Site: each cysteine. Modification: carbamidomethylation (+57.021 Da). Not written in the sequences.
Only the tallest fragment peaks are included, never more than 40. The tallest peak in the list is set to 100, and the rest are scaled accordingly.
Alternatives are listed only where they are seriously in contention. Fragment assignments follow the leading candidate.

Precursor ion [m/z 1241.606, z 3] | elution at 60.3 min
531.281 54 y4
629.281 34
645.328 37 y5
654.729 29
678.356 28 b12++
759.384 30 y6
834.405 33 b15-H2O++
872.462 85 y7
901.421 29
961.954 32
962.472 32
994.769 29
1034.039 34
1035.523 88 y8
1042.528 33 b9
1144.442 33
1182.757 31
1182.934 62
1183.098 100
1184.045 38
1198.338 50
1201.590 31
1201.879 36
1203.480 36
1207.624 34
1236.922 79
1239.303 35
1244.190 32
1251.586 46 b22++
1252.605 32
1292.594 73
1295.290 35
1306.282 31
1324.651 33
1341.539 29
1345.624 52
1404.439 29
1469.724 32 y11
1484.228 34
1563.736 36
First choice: RTPEVTCVVVDVSQDDPEVQFTWYINNEQVR 90%
Modifications: only the fixed ones
Elemental formula: C162H248N44O55S
Calculated mass: 3721.7682 Da
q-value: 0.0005
Peptide ends: one end was not made by the enzyme
Stretches of unproven order: R1-V9, V10-V12, S13-Q20, F21-T22, E28-R31

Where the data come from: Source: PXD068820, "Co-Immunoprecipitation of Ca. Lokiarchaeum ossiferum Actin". The analysed material came from Candidatus Lokiarchaeum ossiferum. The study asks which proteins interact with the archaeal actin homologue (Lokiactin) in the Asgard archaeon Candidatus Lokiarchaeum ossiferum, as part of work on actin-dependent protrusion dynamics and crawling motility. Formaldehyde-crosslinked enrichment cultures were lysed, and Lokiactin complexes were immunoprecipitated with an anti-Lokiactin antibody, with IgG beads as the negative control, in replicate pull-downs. Experimental condition: material: formaldehyde-crosslinked cell lysate; treatment: anti-Lokiactin antibody pull-down; extract: immunoprecipitation, on-bead digest. For digestion, trypsin was used. Instrument for these spectra: timsTOF HT.